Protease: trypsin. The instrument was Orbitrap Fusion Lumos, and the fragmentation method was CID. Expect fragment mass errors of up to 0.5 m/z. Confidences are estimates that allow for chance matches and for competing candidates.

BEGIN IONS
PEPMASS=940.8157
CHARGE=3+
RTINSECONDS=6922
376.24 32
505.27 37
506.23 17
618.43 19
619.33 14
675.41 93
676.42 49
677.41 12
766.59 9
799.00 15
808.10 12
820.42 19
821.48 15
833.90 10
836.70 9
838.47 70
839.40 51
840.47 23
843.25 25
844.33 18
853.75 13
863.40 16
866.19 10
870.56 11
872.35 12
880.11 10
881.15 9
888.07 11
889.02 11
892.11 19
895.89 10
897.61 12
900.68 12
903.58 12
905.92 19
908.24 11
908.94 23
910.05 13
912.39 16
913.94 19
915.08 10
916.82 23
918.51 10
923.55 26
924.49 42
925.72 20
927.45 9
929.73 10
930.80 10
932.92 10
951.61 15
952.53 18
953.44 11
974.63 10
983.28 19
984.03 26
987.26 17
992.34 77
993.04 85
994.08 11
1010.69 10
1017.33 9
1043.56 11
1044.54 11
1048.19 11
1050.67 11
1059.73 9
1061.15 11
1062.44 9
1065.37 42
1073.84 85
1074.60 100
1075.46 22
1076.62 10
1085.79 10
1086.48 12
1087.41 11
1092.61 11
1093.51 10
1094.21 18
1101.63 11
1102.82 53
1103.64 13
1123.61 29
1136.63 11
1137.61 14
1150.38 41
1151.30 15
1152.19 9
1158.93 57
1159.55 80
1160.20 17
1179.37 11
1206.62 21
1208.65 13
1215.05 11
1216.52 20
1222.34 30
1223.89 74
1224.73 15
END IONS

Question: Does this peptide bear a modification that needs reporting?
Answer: Yes (a TMT 6/10/11-plex tag on K8 and a TMT 6/10/11-plex tag on K20).

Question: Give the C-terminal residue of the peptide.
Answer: The residue is lysine (K).

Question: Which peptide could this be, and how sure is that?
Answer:
  DFQEETVK[+229.1629]DYEAGQLYGLEK[+229.1629]	99%

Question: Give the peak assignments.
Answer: 675.41 is y4, 1073.84 is b16++, 992.34 is b15++, 838.47 is y5, 1158.93 is b18++, 676.42 is y4 13C, 505.27 is y2, 376.24 is y1, 1206.62 is b8, 618.43 is y3, 506.23 is y2 13C, 951.61 is y6, 1086.48 is y15++, 808.10 is y12++, 1136.63 is y8

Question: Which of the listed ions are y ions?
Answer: y1, y2, y3, y4, y5, y6, y8, y12 and y15.

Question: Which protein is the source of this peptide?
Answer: La-related protein 1 (LARP1, Q6PKG0), residues 973 to 992.